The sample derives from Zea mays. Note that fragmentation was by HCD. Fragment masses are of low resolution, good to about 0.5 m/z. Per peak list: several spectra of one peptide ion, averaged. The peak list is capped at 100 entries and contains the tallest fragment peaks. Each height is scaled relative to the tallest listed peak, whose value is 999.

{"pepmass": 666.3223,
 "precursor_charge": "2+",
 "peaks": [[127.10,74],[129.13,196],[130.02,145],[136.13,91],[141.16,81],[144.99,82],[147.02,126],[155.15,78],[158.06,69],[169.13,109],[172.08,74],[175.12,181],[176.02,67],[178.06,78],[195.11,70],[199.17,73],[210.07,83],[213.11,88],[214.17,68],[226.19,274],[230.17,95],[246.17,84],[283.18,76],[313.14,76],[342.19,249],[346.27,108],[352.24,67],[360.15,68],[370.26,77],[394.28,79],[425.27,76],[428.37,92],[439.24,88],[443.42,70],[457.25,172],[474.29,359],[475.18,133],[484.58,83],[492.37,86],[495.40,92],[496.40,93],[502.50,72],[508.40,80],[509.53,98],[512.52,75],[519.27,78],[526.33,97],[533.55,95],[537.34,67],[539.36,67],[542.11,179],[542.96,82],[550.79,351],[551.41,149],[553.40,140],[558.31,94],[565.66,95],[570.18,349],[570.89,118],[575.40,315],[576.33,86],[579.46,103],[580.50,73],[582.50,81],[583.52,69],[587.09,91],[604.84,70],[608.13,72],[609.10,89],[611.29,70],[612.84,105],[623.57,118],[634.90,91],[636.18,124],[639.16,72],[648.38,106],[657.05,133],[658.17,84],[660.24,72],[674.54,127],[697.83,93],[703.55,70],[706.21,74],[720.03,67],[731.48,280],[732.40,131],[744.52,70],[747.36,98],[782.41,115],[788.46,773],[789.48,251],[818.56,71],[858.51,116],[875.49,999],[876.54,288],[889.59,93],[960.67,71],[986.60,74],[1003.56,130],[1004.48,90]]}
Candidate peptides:
- SSGPQSGGVTPMAR, probability 99%
Elemental formula: C53H90N18O20S | Monoisotopic mass: 1330.6299 Da | Matched intensity: 43% | Order not fixed by the main ion series: P11-M12, A13-R14
Fragment matches: 175.12 (b2 or y1) | 246.17 (y2) | 360.15 (y3-NH3) | 439.24 (b5-H2O) | 457.25 (b5) | 474.29 (y4) | 475.18 (y4 13C) | 502.50 (y10++) | 526.33 (b6-H2O) | 550.79 (y11++) | 558.31 (y5-NH3) | 575.40 (y5) | 576.33 (y5 13C) | 579.46 (y12++) | 674.54 (y6) | 731.48 (y7) | 732.40 (y7 13C) | 788.46 (y8) | 789.48 (y8 13C) | 858.51 (b10) | 875.49 (y9) | 876.54 (y9 13C) | 986.60 (y10-NH3) | 1003.56 (y10) | 1004.48 (y10 13C)